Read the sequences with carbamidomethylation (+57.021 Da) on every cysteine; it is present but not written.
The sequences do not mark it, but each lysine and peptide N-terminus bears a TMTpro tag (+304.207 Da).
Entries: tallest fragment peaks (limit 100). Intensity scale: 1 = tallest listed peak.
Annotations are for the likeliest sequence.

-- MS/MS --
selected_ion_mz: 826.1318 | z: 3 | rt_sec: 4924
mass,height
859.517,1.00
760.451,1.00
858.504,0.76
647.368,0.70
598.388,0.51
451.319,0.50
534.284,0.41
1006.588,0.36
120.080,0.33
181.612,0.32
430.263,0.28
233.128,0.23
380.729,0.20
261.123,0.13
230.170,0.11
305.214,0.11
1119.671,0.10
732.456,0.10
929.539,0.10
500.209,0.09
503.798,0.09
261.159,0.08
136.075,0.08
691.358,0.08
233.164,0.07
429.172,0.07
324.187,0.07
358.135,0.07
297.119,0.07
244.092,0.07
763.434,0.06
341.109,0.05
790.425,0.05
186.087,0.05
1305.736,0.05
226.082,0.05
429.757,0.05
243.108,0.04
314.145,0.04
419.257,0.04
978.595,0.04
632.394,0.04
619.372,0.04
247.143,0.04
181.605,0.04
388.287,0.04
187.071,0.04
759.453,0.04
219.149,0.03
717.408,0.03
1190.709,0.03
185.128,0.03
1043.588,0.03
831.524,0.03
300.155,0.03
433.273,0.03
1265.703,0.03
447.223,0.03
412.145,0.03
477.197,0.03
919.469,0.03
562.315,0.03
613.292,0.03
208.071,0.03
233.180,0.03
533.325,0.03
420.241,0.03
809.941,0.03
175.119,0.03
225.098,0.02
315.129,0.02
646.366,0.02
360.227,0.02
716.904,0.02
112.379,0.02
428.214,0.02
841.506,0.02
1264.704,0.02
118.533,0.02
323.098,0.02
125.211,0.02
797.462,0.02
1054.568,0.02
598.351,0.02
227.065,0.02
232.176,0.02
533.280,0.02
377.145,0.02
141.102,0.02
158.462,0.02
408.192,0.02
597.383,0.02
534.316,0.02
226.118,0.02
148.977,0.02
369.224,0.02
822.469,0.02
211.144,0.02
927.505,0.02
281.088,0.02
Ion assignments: 120.080 imm(F); 136.075 imm(Y); 185.128 internal LA; 186.087 internal NA; 187.071 internal AD; 219.149 internal VF-CO; 233.128 internal PY-CO; 233.164 internal FL-CO; 243.108 internal QN; 244.092 internal DQ; 247.143 internal VF; 261.123 internal PY; 261.159 internal FL; 300.155 internal LAD; 305.214 whole tag; 314.145 internal QNA; 315.129 internal ADQ; 358.135 internal DQN; 360.227 internal IVF; 408.192 internal PYF; 419.257 b1+; 428.214 internal LADQ; 429.172 internal ADQN; 429.757 y4++; 447.223 internal FLAD; 451.319 y1+; 534.284 b2+; 598.388 y2+; 619.372 a3+; 647.368 b3+; 732.456 a4+; 760.451 b4+; 831.524 a5+; 841.506 b5-H2O+; 858.504 y4+; 859.517 b5+; 929.539 y5+; 978.595 a6+; 1006.588 b6+; 1043.588 y6+; 1119.671 b7+; 1190.709 b8+; 1305.736 b9+
Peptide: NDLIVFLADQNAPYFK
Assignment confidence: 0.99
Modifications: only the fixed ones
Mass error: +3.1 ppm
Matched intensity: 74%
Backbone bonds with an ion: 14 of 15
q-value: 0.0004
Organism: Homo sapiens
Residues the ladder does not order: P13-Y14

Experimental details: Origin (species): Homo sapiens. Sample details: material: Merkel cell carcinoma cells. The enzyme used for digestion was trypsin. MS instrument: Orbitrap Eclipse | fragmentation: HCD.